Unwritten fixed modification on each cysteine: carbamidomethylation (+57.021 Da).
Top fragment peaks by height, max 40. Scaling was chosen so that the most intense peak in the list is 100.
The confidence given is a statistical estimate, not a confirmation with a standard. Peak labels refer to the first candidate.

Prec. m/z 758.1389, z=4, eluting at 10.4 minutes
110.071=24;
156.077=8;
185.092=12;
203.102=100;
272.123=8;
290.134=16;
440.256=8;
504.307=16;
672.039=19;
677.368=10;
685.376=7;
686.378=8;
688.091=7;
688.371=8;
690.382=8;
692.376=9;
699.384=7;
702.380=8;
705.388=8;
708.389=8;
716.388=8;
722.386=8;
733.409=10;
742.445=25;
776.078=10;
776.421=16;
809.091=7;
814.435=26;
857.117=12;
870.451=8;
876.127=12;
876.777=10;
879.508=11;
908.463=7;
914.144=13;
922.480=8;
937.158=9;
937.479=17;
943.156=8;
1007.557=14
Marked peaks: 203.102 is y2 +PS; 290.134 is y3 +S; 742.445 is b6; 879.508 is b7 +H; 440.256 is b7(2+); 504.307 is b8(2+) +K; 1007.557 is b18(2+); 672.039 is b18(3+); 733.409 is b20(3+) +PS; 776.078 is b21(3+) +Q; 814.435 is b22(3+) +D; 857.117 is b23(3+) +Q; 876.127 is b24(3+) +G; 914.144 is b25(3+) +N; 943.156 is b26(3+) +S; 185.092 is y2-H2O; 272.123 is y3-H2O; 110.071 is immonium H
Peptide: HRVVIHHKGGKAHRGTQNPSQDQGNSPS
How sure: 0.90
Modifications: none | Chemical formula: C125H201N49O40 | Theoretical neutral mass: 3028.5200 Da | Matched intensity: 64% | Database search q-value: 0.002 | Source protein: Semenogelin-1 (SEMG1, P04279) | Position in protein: 124-151 | Cleavage: one end was not made by the enzyme

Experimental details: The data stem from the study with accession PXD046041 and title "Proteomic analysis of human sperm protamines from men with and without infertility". Organism of origin: Homo sapiens. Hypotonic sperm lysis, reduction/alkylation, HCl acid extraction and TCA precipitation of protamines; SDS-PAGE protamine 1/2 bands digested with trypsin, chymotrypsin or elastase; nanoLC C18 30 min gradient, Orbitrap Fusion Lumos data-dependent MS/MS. Proteins were proteolysed with chymotrypsin. The peptides were measured on Orbitrap Fusion Lumos.